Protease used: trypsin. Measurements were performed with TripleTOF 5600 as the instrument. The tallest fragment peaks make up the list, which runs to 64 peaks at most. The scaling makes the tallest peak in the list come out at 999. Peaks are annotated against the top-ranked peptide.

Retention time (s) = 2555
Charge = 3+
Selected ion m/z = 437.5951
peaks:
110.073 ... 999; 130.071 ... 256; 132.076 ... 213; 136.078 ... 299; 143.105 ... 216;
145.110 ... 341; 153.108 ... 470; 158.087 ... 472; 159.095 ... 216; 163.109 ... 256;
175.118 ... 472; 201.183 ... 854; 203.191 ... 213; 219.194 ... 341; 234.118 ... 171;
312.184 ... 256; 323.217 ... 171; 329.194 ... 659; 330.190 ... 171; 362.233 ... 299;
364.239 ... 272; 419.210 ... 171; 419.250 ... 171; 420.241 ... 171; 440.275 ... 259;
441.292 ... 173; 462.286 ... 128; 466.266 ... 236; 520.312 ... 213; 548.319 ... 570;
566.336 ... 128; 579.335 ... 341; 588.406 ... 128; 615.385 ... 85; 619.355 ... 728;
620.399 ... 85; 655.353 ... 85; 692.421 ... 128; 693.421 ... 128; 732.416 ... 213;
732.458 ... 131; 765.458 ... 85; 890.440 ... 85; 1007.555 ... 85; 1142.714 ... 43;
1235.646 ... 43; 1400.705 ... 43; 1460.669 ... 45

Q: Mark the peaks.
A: 110.073: immonium H; 175.118: y1; 329.194: y3; 362.233: b1; 520.312: a2; 548.319: b2; 579.335: y5; 619.355: b3; 692.421: y6

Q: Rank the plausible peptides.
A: {"[iTRAQ8plex]-GWALLHPGR": "90%"}